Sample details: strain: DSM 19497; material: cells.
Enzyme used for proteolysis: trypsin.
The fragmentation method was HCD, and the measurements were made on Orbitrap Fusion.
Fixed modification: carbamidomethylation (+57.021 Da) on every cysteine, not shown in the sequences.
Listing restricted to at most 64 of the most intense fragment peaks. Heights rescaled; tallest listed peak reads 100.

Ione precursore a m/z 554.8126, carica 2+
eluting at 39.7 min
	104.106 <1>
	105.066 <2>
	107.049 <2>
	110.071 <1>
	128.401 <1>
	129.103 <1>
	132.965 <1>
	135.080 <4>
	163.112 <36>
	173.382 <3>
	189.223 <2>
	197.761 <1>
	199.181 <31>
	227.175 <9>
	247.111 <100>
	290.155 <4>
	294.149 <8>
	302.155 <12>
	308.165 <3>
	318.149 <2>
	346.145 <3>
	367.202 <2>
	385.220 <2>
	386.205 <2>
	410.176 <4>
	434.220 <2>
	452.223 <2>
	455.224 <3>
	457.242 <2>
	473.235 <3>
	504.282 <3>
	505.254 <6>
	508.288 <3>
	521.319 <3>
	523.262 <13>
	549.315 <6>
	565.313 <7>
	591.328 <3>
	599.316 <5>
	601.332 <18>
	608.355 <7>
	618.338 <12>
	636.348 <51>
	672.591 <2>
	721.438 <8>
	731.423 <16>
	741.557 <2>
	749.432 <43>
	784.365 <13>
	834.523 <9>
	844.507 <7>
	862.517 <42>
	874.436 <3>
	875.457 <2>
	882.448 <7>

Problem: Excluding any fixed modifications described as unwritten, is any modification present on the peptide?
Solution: None.

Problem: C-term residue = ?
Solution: That is methionine (M).

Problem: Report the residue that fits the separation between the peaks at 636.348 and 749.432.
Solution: They sit 113.084 apart, and that matches leucine or isoleucine (L/I) (residue mass 113.084).

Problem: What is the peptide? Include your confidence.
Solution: LIAGGHSLLPM (confidence 95%)

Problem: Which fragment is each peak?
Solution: 110.071 is imm. H | 199.181 is a2 | 227.175 is b2 | 247.111 is y2 | 521.319 is a6 | 549.315 is b6 | 608.355 is a7 | 618.338 is b7-H2O | 636.348 is b7 | 721.438 is a8 | 731.423 is b8-H2O | 749.432 is b8 | 834.523 is a9 | 844.507 is b9-H2O | 862.517 is b9 | 882.448 is y9

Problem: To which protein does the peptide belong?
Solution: Carbon monoxide dehydrogenase medium chain (cutM2, A0A0D8FV11), residues 31 to 41.